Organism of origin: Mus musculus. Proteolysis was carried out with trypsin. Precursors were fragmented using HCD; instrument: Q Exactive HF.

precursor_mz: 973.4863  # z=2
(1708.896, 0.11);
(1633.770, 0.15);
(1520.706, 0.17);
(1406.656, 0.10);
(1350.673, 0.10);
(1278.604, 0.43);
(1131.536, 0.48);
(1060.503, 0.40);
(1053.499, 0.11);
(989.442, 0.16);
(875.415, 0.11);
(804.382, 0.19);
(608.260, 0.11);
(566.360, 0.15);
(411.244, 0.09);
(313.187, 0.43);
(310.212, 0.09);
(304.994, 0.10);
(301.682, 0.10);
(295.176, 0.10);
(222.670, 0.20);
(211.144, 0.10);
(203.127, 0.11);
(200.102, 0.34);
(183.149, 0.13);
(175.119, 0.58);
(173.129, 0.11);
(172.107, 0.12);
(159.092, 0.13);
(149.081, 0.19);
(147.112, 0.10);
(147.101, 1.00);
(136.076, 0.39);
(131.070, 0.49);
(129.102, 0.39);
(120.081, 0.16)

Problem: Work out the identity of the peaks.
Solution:
175.119,y1 +R
608.260,y5
804.382,y7 +PV
875.415,y8 +A
1060.503,y10 +AN
1131.536,y11 +A
1278.604,y12 +F
1406.656,y13 +Q
1520.706,y14 +N
1633.770,y15 +L
200.102,b2 +QA
313.187,b3 +I
295.176,b3-H2O
172.107,a2
120.081,Imm-F

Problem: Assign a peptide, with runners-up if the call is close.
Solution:
1) QAILNQFAANAPVGMNMR (prob. 0.99)

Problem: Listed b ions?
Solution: b2 and b3.

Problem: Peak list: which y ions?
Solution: y1, y5, y7, y8, y10, y11, y12, y13, y14 and y15.

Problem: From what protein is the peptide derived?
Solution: Nuclear receptor coactivator 1 (Ncoa1, P70365), residues 1080 to 1097.